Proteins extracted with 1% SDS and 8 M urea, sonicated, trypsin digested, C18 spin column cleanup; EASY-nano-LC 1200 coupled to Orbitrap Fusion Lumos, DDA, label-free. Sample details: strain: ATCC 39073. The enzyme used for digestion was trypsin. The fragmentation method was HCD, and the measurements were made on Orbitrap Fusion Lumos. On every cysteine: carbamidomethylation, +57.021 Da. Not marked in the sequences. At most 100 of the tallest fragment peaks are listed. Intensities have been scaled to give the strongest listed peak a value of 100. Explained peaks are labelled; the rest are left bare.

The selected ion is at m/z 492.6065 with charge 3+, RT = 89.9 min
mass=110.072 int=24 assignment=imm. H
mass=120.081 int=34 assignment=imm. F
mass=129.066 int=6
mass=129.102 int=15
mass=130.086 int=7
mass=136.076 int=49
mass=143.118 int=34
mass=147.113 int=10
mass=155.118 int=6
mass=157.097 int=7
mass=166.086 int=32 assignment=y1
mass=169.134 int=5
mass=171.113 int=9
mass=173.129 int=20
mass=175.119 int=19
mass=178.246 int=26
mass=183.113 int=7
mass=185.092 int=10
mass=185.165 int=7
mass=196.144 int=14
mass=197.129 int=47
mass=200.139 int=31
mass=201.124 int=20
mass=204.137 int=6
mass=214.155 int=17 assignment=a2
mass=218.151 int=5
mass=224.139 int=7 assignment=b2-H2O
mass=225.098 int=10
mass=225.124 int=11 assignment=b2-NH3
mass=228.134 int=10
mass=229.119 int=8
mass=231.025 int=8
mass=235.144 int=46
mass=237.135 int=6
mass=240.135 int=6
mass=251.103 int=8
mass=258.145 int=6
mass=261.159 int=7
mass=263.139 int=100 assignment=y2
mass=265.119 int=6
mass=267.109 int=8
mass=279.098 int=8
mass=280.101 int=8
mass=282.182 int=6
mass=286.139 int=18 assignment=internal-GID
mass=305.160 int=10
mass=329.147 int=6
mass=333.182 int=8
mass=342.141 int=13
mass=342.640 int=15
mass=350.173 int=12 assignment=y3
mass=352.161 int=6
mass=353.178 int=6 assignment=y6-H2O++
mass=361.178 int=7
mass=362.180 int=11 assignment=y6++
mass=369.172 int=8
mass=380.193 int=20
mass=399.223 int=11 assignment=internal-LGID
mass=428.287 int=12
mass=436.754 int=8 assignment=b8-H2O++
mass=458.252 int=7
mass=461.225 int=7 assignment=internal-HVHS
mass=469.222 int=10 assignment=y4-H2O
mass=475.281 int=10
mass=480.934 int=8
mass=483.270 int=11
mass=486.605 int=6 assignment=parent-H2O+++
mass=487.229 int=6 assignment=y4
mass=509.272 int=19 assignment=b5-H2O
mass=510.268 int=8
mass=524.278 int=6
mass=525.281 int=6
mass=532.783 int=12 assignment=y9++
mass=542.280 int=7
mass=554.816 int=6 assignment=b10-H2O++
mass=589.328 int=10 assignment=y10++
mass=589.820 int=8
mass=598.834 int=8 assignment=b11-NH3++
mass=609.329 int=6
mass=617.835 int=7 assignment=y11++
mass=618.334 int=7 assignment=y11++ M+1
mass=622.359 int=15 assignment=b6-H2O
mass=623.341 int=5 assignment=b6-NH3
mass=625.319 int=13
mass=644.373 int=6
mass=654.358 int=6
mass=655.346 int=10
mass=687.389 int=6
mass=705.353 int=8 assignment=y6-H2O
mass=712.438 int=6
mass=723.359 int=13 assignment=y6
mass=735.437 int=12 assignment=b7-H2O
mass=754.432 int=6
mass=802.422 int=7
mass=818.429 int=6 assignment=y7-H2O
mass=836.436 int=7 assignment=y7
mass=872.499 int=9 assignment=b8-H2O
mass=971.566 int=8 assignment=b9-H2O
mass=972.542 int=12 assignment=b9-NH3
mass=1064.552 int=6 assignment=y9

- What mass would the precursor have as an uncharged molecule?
  Result 1474.798 Da; calc: (m/z − 1.00728) × 3.

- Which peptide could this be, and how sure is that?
  QLGIDLIHVHSPF
Assignment confidence: high, 99%

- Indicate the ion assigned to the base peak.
  The ion at m/z 263.139 is y2, corresponding to the last 2 residues (PF), charge 1+.

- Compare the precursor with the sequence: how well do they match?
  Against the calculated m/z of 492.6050, the error is +3.0 ppm.